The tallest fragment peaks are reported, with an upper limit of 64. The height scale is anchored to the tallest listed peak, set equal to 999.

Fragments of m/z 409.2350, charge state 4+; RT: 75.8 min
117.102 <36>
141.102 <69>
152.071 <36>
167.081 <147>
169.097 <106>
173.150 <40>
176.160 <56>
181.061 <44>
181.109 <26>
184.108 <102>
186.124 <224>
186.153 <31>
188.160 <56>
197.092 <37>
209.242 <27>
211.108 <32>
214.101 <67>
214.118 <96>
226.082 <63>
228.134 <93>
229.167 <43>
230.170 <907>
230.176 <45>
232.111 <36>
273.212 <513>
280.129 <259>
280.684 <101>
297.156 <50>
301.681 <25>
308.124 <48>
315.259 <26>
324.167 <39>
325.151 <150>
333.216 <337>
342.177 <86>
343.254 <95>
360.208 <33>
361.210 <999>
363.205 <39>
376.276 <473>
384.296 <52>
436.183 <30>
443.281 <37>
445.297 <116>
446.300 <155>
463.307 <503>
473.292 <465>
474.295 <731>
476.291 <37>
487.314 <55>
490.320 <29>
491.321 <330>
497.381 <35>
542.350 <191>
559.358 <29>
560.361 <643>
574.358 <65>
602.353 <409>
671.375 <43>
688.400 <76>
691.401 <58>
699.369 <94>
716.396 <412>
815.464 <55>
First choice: (tmt)-MLQNVQMPSK(tmt)
How sure: secure
Mods: a TMT 6/10/11-plex tag on the N-terminus and a TMT 6/10/11-plex tag on K10
Precursor error: +0.7 ppm
Explained intensity: 66%
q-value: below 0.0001
Protein: Dipeptidyl peptidase 4 (DPP4, P27487)
Species: Homo sapiens
Neutral mass: 1632.911 Da
Fragment matches: [(186.12, "int(NV-CO)"), (214.12, "int(NV)"), (228.13, "int(VQ)"), (230.17, "whole tag"), (280.68, "y3++"), (333.22, "a1"), (342.18, "int(QNV)"), (361.21, "b1"), (376.28, "y1"), (445.30, "y2-H2O"), (446.30, "a2"), (463.31, "y2"), (474.30, "b2"), (542.35, "y3-H2O"), (560.36, "y3"), (574.36, "a3"), (602.35, "b3"), (688.40, "a4"), (691.40, "y4"), (699.37, "b4-NH3"), (716.40, "b4"), (815.46, "b5")]

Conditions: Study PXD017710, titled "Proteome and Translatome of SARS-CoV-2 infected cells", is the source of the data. Sampled organism(s): Homo sapiens. Sample details: run type: fraction series; material: cells; fraction: 7. The digestion used trypsin. The measurements used Q Exactive HF as the mass spectrometer and HCD for fragmentation.